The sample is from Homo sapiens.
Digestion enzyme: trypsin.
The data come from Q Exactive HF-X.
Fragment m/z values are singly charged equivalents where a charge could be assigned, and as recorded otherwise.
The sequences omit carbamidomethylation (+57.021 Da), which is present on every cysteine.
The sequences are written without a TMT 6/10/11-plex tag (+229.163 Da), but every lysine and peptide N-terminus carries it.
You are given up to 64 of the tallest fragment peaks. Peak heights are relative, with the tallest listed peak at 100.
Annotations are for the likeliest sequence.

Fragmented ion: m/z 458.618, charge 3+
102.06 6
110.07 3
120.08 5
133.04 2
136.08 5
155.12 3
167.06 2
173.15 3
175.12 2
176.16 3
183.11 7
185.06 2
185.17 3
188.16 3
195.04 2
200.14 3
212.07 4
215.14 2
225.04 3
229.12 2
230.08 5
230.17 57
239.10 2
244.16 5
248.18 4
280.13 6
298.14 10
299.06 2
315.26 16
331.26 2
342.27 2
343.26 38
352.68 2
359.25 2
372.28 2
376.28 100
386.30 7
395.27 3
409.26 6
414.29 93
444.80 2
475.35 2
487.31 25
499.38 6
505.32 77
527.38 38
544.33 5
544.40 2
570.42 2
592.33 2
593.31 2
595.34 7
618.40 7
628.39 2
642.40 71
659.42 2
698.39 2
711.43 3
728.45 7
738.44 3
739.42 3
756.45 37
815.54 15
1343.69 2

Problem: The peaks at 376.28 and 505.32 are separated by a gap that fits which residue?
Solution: For a gap of 129.04, the match is glutamate (E), with residue mass 129.04.

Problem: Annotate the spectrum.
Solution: [(376.28, "y1"), (505.32, "y2"), (618.40, "y3"), (343.26, "b1"), (414.29, "b2"), (527.38, "b3"), (642.40, "b4"), (756.45, "b5"), (359.25, "y1-NH3"), (487.31, "y2-H2O"), (244.16, "y2-H2O^2"), (738.44, "b5-H2O"), (739.42, "b5-NH3"), (315.26, "a1"), (386.30, "a2"), (499.38, "a3"), (728.45, "a5"), (229.12, "int(ID)"), (230.08, "int(DN)"), (102.06, "imm E"), (230.17, "tag ion")]

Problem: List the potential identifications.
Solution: IAIDNLEK (very strong, 99%)